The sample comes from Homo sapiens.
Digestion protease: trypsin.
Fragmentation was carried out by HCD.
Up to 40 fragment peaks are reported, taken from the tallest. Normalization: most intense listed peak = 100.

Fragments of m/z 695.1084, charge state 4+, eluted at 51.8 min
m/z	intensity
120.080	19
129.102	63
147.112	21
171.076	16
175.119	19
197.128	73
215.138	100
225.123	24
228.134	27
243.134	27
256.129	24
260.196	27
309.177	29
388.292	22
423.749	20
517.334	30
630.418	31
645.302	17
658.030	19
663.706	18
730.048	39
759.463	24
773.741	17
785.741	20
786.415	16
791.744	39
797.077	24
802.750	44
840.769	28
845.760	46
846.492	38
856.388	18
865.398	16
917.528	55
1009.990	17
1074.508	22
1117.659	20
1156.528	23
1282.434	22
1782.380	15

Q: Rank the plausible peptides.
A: ELESSEDRLDKTEQSLASELEKLK
Match confidence: 0.99

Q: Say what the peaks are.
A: 129.102 y1-H2O, 147.112 y1, 215.138 a2, 225.123 b2-H2O, 243.134 b2, 260.196 y2, 388.292 y3, 423.749 y7++, 517.334 y4, 630.418 y5, 759.463 y6, 773.741 y20+++, 802.750 y21+++, 845.760 y22+++, 846.492 y7, 865.398 b15-H2O++, 917.528 y8, 1009.990 b18++, 1074.508 b19++, 1117.659 y10

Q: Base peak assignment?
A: Identity of m/z 215.138: a2 - the first 2 residues (EL), charge 1+, minus CO.

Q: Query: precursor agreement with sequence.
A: Since the calculated m/z is 695.1067, the error works out to +2.4 ppm.

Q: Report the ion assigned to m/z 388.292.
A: At m/z 388.292: y3, corresponding to the last 3 residues (KLK), charge 1+.